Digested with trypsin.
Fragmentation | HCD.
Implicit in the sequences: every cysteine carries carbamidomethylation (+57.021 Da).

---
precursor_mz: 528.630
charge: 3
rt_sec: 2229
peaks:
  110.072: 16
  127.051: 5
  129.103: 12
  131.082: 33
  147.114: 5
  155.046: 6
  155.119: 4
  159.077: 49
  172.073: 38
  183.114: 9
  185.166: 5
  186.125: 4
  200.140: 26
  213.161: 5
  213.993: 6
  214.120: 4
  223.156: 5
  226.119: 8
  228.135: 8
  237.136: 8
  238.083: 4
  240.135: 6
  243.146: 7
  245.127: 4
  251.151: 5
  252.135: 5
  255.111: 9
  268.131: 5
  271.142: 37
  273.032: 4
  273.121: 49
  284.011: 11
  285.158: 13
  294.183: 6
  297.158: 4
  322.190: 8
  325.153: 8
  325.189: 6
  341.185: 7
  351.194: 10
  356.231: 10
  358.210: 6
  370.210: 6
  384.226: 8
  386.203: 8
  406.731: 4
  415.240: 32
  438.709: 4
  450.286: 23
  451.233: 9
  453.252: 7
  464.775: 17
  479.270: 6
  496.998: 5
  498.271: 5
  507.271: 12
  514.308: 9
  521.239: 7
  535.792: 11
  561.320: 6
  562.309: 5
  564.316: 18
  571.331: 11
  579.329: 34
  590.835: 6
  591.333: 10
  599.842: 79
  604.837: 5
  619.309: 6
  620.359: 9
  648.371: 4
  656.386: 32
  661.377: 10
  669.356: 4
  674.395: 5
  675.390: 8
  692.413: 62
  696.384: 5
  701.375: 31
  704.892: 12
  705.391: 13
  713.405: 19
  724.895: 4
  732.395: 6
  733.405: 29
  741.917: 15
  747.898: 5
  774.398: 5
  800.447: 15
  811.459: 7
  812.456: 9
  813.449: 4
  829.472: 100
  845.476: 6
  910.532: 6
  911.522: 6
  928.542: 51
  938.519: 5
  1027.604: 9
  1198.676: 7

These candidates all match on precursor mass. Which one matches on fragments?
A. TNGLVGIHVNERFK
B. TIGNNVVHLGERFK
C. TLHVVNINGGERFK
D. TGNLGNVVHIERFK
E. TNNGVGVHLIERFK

It is D, TGNLGNVVHIERFK. Matching b and y ions: 10 for A, 8 for B, 5 for C, 20 for D and 6 for E.

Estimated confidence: 0.99
Assigned peaks: 110.072 (H immonium), 129.103 (y1-H2O+), 131.082 (a2+), 147.114 (y1+), 159.077 (b2+), 172.073 (internal GN), 186.125 (internal NV-CO), 200.140 (internal NL-CO), 214.120 (internal NV), 223.156 (internal HI-CO), 228.135 (internal NL), 237.136 (internal VH), 245.127 (a3+), 251.151 (internal HI), 255.111 (b3-H2O+), 271.142 (internal GNV), 273.121 (b3+), 285.158 (internal GNL), 294.183 (y2+), 358.210 (a4+), 370.210 (internal GNVV), 384.226 (internal LGNV), 386.203 (b4+), 406.731 (y6-NH3++), 415.240 (y6++), 450.286 (y3+), 464.775 (y7++), 514.308 (y8++), 561.320 (y4-H2O+), 571.331 (y9++), 579.329 (y4+), 590.835 (y10-H2O++), 591.333 (y10-NH3++), 599.842 (y10++), 656.386 (y11++), 675.390 (y5-NH3+), 692.413 (y5+), 704.892 (y12-NH3++), 705.391 (y12-NH3++ isotope), 713.405 (y12++), 733.405 (y13-NH3++), 741.917 (y13++), 811.459 (y6-H2O+), 829.472 (y6+), 910.532 (y7-H2O+), 911.522 (y7-NH3+), 928.542 (y7+), 1027.604 (y8+), 1198.676 (y10+)